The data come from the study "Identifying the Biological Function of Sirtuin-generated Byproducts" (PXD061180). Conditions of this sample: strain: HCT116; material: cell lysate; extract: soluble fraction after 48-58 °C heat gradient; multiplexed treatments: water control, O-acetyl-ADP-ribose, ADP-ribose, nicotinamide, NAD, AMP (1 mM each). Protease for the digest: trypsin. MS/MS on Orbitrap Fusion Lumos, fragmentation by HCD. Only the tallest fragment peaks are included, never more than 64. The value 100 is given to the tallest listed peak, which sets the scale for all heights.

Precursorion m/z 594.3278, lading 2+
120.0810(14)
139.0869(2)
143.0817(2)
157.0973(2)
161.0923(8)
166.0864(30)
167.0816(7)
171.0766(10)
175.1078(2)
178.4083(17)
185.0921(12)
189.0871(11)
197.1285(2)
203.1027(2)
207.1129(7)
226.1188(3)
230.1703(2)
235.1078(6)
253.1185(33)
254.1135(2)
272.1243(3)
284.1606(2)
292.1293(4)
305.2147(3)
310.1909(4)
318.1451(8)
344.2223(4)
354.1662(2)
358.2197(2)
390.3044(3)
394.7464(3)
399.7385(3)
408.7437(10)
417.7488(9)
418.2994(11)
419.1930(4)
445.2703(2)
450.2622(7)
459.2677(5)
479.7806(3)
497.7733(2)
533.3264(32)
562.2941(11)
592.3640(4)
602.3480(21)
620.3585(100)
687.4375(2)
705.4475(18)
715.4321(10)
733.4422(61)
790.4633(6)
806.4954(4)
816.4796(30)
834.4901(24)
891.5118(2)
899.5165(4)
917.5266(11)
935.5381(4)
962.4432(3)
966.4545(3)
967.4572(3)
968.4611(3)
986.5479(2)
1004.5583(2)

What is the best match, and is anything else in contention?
{"(tmtpro)-LDSLTTSF": "99%"}

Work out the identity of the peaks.
- 120.0810: immonium F
- 161.0923: TS-28 internal
- 166.0864: y1
- 171.0766: TS-18 internal
- 175.1078: TT-28 internal
- 185.0921: TT-18 internal
- 189.0871: TS internal
- 203.1027: TT internal
- 235.1078: y2-18
- 253.1185: y2
- 305.2147: tag ion
- 354.1662: y3
- 390.3044: a1
- 418.2994: b1
- 533.3264: b2
- 592.3640: a3
- 602.3480: b3-18
- 620.3585: b3
- 705.4475: a4
- 715.4321: b4-18
- 733.4422: b4
- 806.4954: a5
- 816.4796: b5-18
- 834.4901: b5
- 917.5266: b6-18
- 935.5381: b6
- 1004.5583: b7-18

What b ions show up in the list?
b1, b2, b3, b4, b5 and b6.